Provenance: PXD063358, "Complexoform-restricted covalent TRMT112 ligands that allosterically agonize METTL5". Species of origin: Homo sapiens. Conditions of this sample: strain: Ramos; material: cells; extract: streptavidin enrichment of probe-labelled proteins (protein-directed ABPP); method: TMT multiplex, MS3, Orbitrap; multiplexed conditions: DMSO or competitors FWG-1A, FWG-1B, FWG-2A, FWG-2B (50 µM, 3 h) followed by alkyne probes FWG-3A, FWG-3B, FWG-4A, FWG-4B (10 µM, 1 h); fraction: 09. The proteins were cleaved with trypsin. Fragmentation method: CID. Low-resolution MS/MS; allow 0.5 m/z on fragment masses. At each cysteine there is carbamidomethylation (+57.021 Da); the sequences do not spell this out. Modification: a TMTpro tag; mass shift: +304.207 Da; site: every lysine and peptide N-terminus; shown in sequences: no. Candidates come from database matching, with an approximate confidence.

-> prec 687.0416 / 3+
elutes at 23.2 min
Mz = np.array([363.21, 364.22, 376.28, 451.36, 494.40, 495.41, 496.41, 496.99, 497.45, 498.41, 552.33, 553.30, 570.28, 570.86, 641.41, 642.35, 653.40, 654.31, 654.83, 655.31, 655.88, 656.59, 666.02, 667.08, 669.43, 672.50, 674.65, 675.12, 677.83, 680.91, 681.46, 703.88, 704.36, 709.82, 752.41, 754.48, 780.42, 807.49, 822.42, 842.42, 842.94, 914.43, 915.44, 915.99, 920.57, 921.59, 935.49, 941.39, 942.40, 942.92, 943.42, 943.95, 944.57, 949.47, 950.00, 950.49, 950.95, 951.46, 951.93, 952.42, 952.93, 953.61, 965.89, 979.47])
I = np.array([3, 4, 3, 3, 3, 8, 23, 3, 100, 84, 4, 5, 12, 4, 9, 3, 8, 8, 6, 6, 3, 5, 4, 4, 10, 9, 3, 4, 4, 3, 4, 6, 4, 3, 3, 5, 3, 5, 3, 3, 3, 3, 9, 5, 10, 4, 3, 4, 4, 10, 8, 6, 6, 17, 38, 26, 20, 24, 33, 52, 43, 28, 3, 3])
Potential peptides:
- ALSCAQQAQRPQLQR [0.90]
PTMs: only the fixed ones
Molecular formula: C79[13C]7H148N28[15N]2O26S
Protein match: Tonsoku-like protein (TONSL, Q96HA7)
Protein positions: 417-431
Taxon: Homo sapiens
Precursor neutral mass: 2058.103 Da
Fragment assignments:
m/z 641.41: y5
m/z 376.28: b1
m/z 807.49: b5
m/z 935.49: b6
m/z 942.92: b14++
m/z 642.35: y5 isotope